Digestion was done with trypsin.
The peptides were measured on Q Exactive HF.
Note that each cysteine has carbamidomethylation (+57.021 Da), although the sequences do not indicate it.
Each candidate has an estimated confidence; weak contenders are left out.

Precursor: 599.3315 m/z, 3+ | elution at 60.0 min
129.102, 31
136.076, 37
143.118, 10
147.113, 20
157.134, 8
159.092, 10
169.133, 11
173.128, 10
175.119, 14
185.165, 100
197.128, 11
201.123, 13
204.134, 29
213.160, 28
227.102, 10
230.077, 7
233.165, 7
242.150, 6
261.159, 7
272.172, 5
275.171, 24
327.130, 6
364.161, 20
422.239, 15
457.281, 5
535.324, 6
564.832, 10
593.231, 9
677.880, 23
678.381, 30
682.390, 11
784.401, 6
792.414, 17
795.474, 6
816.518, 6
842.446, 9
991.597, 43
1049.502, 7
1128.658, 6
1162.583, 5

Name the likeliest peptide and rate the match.
IVNDPEHPVIFLFAGK, 99%

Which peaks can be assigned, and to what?
a2 at 185.165 | y9 at 991.597 | y1-H2O at 129.102 | y12²⁺ iso1 at 678.381 | y2 at 204.134 | b2 at 213.160 | y3 at 275.171 | y12²⁺ at 677.880 | y1 at 147.113 | PEH internal at 364.161 | y14²⁺ at 792.414 | y4 at 422.239 | PV-CO internal at 169.133 | PV internal at 197.128 | y6 at 682.390 | y10²⁺ at 564.832 | PE internal at 227.102 | IF-CO internal at 233.165 | IF internal at 261.159 | ND internal at 230.077 | y10 at 1128.658 | NDP internal at 327.130 | y7 at 795.474 | y5 at 535.324 | PVIF internal at 457.281

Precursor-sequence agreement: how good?
Expected m/z 599.3296; deviation +3.2 ppm.